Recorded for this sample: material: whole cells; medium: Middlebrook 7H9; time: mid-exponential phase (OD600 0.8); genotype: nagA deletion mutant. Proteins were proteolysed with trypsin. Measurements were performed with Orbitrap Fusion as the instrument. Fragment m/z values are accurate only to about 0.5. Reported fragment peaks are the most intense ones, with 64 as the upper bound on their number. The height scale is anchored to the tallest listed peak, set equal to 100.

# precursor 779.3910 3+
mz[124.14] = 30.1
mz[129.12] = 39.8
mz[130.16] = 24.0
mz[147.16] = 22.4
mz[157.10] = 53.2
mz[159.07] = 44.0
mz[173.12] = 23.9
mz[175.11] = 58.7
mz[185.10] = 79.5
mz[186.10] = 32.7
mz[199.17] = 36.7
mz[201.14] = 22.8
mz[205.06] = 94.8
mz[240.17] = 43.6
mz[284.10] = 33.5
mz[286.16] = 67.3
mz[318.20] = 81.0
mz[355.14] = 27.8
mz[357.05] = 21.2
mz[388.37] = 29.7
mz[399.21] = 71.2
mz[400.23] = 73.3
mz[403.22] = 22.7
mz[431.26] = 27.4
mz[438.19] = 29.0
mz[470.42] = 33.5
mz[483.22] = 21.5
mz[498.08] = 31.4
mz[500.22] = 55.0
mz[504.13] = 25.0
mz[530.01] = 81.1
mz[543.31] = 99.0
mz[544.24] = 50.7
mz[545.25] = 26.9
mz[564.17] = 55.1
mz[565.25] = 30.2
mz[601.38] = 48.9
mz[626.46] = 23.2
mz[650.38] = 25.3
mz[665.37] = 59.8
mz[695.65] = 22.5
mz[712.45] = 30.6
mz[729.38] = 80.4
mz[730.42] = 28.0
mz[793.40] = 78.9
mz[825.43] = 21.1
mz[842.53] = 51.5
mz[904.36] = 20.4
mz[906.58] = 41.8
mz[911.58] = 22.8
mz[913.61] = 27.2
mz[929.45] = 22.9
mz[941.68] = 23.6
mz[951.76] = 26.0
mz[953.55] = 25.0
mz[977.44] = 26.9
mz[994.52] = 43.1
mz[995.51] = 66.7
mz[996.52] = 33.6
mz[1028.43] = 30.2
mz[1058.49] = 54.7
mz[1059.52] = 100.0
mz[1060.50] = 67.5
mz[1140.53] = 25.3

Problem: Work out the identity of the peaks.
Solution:
mz,ion
175.11,y(1)
564.17,y(5)
665.37,y(6)
793.40,y(7)
906.58,y(8)
977.44,y(9)
953.55,y(18)^2
1140.53,y(21)^2
205.06,b(2)
318.20,b(3)
431.26,b(4)
1058.49,b(10)
530.01,b(10)^2
157.10,y(1)-18
403.22,a(4)

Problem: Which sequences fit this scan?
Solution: GM[Oxidation]LLAAEKLDAETALQTGM[Oxidation]ANR [99%]

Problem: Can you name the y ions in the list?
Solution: y1, y5, y6, y7, y8, y9, y18 and y21.

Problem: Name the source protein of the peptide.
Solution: Enoyl-CoA hydratase (MSMEG_5639, A0R3Y5), residues 149 to 170.

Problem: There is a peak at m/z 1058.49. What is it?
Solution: The ion at m/z 1058.49 is b(10), corresponding to the first 10 residues (GMLLAAEKLD), charge 1+.

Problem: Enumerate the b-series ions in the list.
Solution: b2, b3, b4 and b10.